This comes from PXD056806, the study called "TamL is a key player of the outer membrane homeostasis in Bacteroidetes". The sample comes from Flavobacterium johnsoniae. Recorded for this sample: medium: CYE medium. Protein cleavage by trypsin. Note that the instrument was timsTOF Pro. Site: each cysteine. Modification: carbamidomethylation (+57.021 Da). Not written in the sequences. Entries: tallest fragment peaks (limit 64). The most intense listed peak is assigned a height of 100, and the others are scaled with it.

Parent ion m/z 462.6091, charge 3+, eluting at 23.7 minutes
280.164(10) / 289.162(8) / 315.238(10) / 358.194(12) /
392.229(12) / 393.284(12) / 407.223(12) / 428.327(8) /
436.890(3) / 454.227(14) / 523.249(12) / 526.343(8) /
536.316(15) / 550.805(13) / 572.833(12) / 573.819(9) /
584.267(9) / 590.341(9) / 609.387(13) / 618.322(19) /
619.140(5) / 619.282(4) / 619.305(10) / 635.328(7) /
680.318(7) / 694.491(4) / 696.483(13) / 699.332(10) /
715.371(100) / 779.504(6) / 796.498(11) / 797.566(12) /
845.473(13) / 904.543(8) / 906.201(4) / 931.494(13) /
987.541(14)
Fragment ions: 289.162 -> y2 +NR; 618.322 -> y5 +SIE; 715.371 -> y6 +P; 358.194 -> y6++; 315.238 -> a3
What it could be:
* KITISKPSIENR, fairly high
Mass error: +1.2 ppm
Source protein: Uncharacterized iron-regulated membrane protein (SAMN05444388_101698, A0A1M5H482)